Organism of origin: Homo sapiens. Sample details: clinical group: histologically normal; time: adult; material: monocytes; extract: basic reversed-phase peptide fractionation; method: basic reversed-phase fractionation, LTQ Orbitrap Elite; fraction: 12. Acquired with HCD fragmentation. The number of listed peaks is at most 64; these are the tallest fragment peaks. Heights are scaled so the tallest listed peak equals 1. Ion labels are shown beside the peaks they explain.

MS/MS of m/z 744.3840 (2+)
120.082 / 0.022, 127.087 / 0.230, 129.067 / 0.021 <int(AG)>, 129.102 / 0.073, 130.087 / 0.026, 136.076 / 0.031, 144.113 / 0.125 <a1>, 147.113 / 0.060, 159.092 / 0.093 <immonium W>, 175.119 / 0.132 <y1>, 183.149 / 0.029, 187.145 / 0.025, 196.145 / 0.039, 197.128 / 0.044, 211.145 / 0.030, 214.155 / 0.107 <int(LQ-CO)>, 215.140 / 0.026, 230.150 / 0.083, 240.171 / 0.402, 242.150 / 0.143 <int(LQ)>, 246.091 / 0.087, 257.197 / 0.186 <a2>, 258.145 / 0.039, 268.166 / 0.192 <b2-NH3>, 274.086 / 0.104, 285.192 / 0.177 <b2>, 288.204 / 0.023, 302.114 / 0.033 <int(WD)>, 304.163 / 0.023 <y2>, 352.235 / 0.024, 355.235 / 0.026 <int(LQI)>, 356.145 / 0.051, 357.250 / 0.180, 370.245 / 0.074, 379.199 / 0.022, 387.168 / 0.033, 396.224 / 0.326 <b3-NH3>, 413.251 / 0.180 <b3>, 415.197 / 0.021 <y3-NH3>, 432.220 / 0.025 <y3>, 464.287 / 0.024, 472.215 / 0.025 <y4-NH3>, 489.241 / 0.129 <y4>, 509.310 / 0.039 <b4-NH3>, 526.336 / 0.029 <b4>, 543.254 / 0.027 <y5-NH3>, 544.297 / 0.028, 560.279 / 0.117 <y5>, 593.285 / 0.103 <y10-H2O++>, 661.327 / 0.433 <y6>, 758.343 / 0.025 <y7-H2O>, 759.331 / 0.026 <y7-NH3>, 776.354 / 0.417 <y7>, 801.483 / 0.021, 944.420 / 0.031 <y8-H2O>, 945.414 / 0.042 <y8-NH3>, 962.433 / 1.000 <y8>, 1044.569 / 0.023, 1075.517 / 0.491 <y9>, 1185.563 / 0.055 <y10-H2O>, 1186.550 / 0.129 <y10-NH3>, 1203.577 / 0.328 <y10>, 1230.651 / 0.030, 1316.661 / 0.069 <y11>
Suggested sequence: (carb)-KLQIWDTAGQER [possible, 55%]; (carb)-KLQLWDTAGQER [unlikely, 20%]; (carb)-KIQLWDTAGQER [unlikely, 20%]
The sequence fits with Ile and with Leu.
Neutral mass: 1486.753 Da